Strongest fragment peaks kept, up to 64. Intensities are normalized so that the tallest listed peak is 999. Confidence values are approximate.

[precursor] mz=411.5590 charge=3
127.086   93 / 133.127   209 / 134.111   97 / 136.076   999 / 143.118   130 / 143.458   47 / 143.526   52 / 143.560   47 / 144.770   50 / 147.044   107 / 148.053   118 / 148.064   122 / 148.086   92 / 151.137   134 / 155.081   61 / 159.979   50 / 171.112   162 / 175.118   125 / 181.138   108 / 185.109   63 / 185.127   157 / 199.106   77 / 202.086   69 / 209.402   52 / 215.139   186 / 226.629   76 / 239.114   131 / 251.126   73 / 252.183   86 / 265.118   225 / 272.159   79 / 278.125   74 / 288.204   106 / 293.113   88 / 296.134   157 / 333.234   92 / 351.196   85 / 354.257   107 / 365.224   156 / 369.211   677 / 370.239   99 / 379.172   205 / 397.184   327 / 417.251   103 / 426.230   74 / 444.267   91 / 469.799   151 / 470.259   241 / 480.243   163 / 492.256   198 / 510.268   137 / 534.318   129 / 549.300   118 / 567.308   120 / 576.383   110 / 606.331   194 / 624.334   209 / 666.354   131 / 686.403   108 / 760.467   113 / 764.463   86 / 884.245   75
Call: SAHTLVGPTPSR[+10.0083] [near certain, 99%]
PTMs: a heavy SILAC label on R12; Chemical formula: C46[13C]6H87N13[15N]4O17; Calculated monoisotopic mass: 1231.6549 Da; Matched intensity: 35%; Backbone bonds with an ion: 9 of 11; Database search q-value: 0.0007; From protein: Isoform 3 of Treacle protein (TCOF1, Q13428-3); Residues: 1168-1179; Observed mass: 1231.655 Da; Residues the ladder does not order: S1-H3
Interpreted peaks:
127.086   93 "unknown" / 133.127   209 "unknown" / 134.111   97 "unknown" / 136.076   999 "unknown" / 143.118   130 "unknown" / 143.458   47 "unknown" / 143.526   52 "unknown" / 143.560   47 "unknown" / 144.770   50 "unknown" / 147.044   107 "unknown" / 148.053   118 "unknown" / 148.064   122 "unknown" / 148.086   92 "unknown" / 151.137   134 "unknown" / 155.081   61 "unknown" / 159.979   50 "unknown" / 171.112   162 "unknown" / 175.118   125 "unknown" / 181.138   108 "unknown" / 185.109   63 "y3++" / 185.127   157 "y1" / 199.106   77 "unknown" / 202.086   69 "unknown" / 209.402   52 "unknown" / 215.139   186 "unknown" / 226.629   76 "y4-H2O++" / 239.114   131 "unknown" / 251.126   73 "unknown" / 252.183   86 "unknown" / 265.118   225 "unknown" / 272.159   79 "y2" / 278.125   74 "b3-H2O" / 288.204   106 "unknown" / 293.113   88 "unknown" / 296.134   157 "b3" / 333.234   92 "unknown" / 351.196   85 "y3-H2O" / 354.257   107 "unknown" / 365.224   156 "unknown" / 369.211   677 "y3" / 370.239   99 "unknown" / 379.172   205 "b4-H2O" / 397.184   327 "b4" / 417.251   103 "unknown" / 426.230   74 "unknown" / 444.267   91 "unknown" / 469.799   151 "unknown" / 470.259   241 "y4" / 480.243   163 "unknown" / 492.256   198 "b5-H2O" / 510.268   137 "b5" / 534.318   129 "unknown" / 549.300   118 "y5-H2O" / 567.308   120 "y5" / 576.383   110 "unknown" / 606.331   194 "unknown" / 624.334   209 "y6" / 666.354   131 "b7" / 686.403   108 "unknown" / 760.467   113 "unknown" / 764.463   86 "unknown" / 884.245   75 "unknown"

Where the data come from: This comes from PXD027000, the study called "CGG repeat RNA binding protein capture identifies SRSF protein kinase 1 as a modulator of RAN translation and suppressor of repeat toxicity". Origin (species): Homo sapiens. Triplex SILAC HEK293T, PP7-tagged RNA baits captured with PCP-3xFLAG on M2 FLAG beads; on-bead DTT reduction and trypsin digestion; 50 cm PepMap C18 nano-LC, 180 min gradient; Orbitrap Fusion. The sample: strain: HEK293T; material: cells; extract: FLAG pull-down of PP7-tagged RNA. Proteins were cut into peptides with trypsin. The instrument was Orbitrap Fusion, and the fragmentation method was HCD.